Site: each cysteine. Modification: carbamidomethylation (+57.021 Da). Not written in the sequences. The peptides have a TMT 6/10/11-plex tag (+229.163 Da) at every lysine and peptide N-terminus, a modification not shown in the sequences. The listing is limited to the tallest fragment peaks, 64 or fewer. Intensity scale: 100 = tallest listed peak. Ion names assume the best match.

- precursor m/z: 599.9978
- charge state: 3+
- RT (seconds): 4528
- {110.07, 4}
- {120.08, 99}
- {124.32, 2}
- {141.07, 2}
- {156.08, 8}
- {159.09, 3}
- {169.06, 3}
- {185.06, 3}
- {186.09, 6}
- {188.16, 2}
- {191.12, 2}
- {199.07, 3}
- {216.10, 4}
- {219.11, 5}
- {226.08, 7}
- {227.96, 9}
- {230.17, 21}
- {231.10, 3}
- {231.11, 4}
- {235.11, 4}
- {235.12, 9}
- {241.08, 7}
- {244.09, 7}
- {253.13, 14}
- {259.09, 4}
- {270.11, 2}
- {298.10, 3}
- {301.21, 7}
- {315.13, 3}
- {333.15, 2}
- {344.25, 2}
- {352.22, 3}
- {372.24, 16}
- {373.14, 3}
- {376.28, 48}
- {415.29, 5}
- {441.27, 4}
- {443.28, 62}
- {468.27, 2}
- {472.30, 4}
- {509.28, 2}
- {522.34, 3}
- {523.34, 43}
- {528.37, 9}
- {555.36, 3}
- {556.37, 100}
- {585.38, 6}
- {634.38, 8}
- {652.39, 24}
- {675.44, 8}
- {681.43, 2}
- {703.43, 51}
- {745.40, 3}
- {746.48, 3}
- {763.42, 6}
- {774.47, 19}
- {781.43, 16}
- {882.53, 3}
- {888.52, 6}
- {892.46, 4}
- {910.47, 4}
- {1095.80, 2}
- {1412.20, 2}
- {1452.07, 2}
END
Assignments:
- y1, 376.28
- y2, 523.34
- y3, 652.39
- y4, 781.43
- y5, 910.47
- b1, 301.21
- b2, 372.24
- b3, 443.28
- b4, 556.37
- b5, 703.43
- b6, 774.47
- b7, 888.52
- y3-H2O, 634.38
- y4-H2O, 763.42
- y5-H2O, 892.46
- a2, 344.25
- a3, 415.29
- a4, 528.37
- a5, 675.44
- a6, 746.48
- internal-AN, 186.09
- internal-FA-CO, 191.12
- internal-NE-CO, 216.10
- internal-FA, 219.11
- internal-NE-H2O, 226.08
- internal-EE-CO, 231.10
- internal-EE-H2O, 241.08
- internal-NE, 244.09
- internal-EE, 259.09
- internal-ANE, 315.13
- internal-FAN, 333.15
- internal-NEE, 373.14
- imm. F, 120.08
- whole tag, 230.17
Assignment: AAALFANEEEFK
Conf.: 99%
PTMs: only the fixed ones; Calculated mass: 1796.9714 Da; Error: +0.1 ppm; Explained intensity: 84%; Backbone bonds with an ion: 11 of 11; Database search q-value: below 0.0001; Protein: LD30155p (lost, Q9VN21); Precursor neutral mass: 1796.972 Da

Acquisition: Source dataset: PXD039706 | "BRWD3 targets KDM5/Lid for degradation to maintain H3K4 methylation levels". The sample material stems from Drosophila melanogaster. Experimental condition: material: embryos; time: 18-24 h after egg laying; extract: anti-HA immunoprecipitation; mixed conditions: BRWD3-HA IP and Oregon-R control IP, 3 replicates each. Peptides were generated by digestion with trypsin. Tandem mass spectra were obtained on Orbitrap Fusion by means of HCD fragmentation.